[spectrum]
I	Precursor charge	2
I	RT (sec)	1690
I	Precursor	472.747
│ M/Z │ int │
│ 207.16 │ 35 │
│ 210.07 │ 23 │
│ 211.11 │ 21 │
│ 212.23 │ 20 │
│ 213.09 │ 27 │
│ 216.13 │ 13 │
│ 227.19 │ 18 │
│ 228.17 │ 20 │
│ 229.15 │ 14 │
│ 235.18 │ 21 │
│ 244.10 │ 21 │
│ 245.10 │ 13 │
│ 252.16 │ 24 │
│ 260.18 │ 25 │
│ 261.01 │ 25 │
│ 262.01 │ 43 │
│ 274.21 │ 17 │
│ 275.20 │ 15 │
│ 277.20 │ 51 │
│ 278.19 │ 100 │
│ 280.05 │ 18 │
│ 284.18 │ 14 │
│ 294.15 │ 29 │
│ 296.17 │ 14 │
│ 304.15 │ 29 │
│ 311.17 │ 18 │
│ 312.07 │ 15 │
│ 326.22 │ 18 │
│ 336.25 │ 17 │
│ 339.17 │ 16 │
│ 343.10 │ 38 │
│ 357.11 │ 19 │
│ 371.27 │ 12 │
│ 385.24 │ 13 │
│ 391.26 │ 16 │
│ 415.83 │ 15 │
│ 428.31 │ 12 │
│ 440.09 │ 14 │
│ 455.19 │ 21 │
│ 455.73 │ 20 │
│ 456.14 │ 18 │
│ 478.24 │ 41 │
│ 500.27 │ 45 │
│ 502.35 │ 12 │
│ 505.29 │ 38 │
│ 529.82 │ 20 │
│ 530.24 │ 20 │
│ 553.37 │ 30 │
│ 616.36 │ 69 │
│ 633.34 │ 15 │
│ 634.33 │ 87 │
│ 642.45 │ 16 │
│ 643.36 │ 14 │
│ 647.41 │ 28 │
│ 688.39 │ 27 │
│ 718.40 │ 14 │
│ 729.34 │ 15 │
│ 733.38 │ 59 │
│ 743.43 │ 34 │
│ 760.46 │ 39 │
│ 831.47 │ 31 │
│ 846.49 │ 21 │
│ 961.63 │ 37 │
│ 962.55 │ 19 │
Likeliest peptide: NPVENIMK (99%)
Mods: none
Chemical formula: C40H69N11O13S
Theoretical neutral mass: 943.4797 Da
Intensity explained: 24%
Backbone bonds with an ion: 6 of 7
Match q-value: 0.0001
Protein's organism: Homo sapiens
Precursor neutral mass: 943.479 Da
Residues the ladder does not order: M7-K8
Assigned peaks:
mz,ion
260.18,y2-H2O
278.19,y2
294.15,b3-NH3
311.17,b3
391.26,y3
415.83,y7++
440.09,b4
505.29,y4
634.33,y5
733.38,y6

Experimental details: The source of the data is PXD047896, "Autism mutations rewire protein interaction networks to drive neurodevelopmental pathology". The sample derives from Homo sapiens. Recorded for this sample: method: Orbitrap Fusion Lumos, label-free. The enzyme used for digestion was trypsin. Fragment ions were generated by HCD. Expect fragment mass errors of up to 0.5 m/z.